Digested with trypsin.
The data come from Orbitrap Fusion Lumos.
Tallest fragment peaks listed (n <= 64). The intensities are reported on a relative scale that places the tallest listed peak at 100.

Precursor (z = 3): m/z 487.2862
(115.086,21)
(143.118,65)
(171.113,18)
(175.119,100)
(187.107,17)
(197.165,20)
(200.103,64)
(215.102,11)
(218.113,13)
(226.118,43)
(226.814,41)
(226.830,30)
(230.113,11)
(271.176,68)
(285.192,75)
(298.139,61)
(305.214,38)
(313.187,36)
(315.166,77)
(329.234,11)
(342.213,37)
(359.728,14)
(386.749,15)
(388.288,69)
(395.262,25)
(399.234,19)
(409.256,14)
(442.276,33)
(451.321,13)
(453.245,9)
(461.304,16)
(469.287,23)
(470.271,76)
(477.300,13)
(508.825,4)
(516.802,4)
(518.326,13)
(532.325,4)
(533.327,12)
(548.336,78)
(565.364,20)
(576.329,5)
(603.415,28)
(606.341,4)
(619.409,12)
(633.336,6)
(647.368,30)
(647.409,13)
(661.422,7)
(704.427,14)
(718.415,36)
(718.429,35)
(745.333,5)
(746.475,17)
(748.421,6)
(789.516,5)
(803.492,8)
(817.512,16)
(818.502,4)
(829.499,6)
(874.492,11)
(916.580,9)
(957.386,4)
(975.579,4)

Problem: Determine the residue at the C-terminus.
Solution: Alanine (A).

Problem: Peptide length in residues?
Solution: Its length is 11 residues.

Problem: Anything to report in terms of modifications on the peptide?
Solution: Yes, the peptide bears a TMTpro tag on K3.

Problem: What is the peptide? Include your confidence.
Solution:
  GIK(+304.21)DVVTQPQA: 0.99

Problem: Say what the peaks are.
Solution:
143.118  a2
171.113  b2
200.103  y2-H2O
218.113  y2
298.139  y3-NH3
305.214  intact tag
315.166  y3
359.728  b4 2+
409.256  b5 2+
603.415  b3
647.409  K(+304.21)DV internal
661.422  IK(+304.21)D internal
746.475  K(+304.21)DVV internal
789.516  a5
817.512  b5
916.580  b6